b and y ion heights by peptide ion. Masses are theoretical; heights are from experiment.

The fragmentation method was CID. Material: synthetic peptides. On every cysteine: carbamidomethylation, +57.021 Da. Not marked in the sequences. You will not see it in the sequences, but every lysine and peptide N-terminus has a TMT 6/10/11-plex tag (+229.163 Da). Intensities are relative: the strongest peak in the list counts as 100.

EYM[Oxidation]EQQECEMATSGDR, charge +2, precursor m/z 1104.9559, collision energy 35
737.325 [100] [y7+] 1026.398 [100] [y9+] 522.276 [50] [b2+] 606.284 [50] [y6+] 1155.441 [50] [y10+]

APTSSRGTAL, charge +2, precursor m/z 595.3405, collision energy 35
889.474 [100] [y9+] 301.207 [41] [b1+] 529.793 [29] [b9++] 443.751 [21] [b7++] 415.240 [20] [b6++]
494.275 [14] [b8++] 517.309 [13] [y5+] 673.372 [13] [b5+] 499.308 [12] [b3+] 445.241 [5] [y9++]
691.373 [5] [y7+] 792.421 [3] [y8+] 203.139 [2] [y2+] 259.158 [2] [y5++] 398.260 [2] [b2+]
604.341 [2] [y6+] 829.473 [1] [b6+]

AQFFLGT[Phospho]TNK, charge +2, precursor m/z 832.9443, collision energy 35
591.366 [100] [y3+] 723.403 [49] [b4+] 576.334 [28] [b3+] 429.266 [22] [b2+] 490.319 [22] [y2+]
376.276 [21] [y1+] 893.508 [18] [b6+] 836.487 [16] [b5+] 942.486 [15] [y6+] 301.207 [13] [b1+]
1089.554 [10] [y7+] 772.380 [9] [y4+] 1236.623 [9] [y8+] 471.747 [7] [y6++] 1289.613 [7] [b9+]
618.815 [3] [y8++] 545.281 [1] [y7++]

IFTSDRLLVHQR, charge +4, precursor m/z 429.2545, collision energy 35
588.353 [100] [b8++] 562.320 [60] [y9++] 637.887 [60] [b9++] 440.236 [47] [y3+] 461.291 [44] [y7++]
303.178 [42] [y2+] 531.811 [38] [b7++] 220.622 [34] [y3++] 307.863 [34] [y7+++] 490.323 [25] [b2+]
343.254 [20] [b1+] 612.844 [18] [y10++] 518.804 [14] [y8++] 686.378 [11] [y11++] 475.269 [10] [b6++]
471.280 [9] [b10+++] 539.305 [9] [y4+] 408.898 [8] [y10+++] 513.966 [7] [b11+++] 175.119 [6] [y1+]
270.156 [6] [y4++] 375.216 [6] [y9+++] 793.429 [6] [b5+] 457.921 [5] [y11+++] 346.205 [4] [y8+++]
383.240 [4] [y6++] 591.370 [4] [b3+] 706.417 [3] [b10++]